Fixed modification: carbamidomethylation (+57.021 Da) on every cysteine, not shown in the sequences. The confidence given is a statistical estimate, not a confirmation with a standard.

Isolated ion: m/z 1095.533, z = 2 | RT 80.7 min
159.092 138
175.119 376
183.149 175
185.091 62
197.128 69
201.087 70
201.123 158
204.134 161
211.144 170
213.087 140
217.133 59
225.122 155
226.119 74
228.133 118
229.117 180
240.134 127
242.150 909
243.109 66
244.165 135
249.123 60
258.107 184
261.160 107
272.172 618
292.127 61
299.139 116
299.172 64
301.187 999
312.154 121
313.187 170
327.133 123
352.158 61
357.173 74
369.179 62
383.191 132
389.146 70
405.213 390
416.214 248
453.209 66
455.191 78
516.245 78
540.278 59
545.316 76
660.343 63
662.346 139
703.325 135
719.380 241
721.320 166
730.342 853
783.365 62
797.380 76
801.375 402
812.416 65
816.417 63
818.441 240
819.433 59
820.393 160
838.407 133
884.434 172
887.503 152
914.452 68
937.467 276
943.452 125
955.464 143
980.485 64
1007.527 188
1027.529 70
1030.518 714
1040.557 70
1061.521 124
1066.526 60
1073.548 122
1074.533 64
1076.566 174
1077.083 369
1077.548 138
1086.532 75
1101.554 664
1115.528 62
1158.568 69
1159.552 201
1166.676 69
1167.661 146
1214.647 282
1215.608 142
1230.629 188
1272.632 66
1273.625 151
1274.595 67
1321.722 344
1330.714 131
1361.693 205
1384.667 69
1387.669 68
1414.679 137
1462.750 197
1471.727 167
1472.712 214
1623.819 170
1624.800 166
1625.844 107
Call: IQYYCTFIAPDVGFVDPGK
Probability correct: 99%
Formula: C103H148N22O29S
Theoretical neutral mass: 2189.0503 Da
Explained intensity: 36%
Bonds covered: 13 of 18
Order not shown by the fragments: I1-Q2, Y4-C5, P10-D11, F14-V15, G18-K19
Matched peaks:
  301.187 y(3)
  242.150 b(2)
  1030.518 y(10)
  1101.554 y(11)
  405.213 b(3)
  1214.647 y(12)
  416.214 y(4)
  719.380 y(7)
  818.441 y(8)
  1361.693 y(13)
  1462.750 y(14)
  884.434 y(16)-H2O 2+
  204.134 y(2)
  225.122 b(2)-NH3
  662.346 y(6)
  383.191 int(APDV)
  312.154 int(PDV)
  455.191 int(QYY)
  516.245 int(PDVGF)
  1086.532 parent-H2O 2+
  369.179 int(PDVG)

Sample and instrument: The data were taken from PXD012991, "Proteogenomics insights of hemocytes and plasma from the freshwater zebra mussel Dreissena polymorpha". Organism(s): Dreissena polymorpha. Proteins were digested with trypsin. The mass spectrometer was Q Exactive.